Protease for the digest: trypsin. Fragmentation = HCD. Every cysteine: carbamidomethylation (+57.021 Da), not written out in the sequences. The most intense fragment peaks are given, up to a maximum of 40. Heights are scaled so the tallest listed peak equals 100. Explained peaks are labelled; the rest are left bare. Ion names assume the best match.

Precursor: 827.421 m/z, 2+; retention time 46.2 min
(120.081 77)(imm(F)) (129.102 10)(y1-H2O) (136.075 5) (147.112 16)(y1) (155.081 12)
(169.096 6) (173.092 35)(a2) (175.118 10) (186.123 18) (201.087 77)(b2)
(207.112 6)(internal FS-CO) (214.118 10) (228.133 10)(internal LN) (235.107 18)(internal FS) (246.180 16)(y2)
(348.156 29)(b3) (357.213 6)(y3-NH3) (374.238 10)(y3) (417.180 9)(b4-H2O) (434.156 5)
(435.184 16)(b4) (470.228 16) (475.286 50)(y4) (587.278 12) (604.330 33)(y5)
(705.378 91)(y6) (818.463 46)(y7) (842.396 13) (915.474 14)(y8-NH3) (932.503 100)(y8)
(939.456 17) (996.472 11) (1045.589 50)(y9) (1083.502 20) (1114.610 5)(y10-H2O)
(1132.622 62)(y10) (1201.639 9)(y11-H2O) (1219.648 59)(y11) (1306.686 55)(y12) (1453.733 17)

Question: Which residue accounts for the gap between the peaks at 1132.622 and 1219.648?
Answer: The gap is 87.026, which matches serine (S), residue mass 87.032.

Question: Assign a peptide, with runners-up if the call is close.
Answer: AEFSSSLNLTETQVK, high

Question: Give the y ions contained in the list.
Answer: y1, y2, y3, y4, y5, y6, y7, y8, y9, y10, y11 and y12.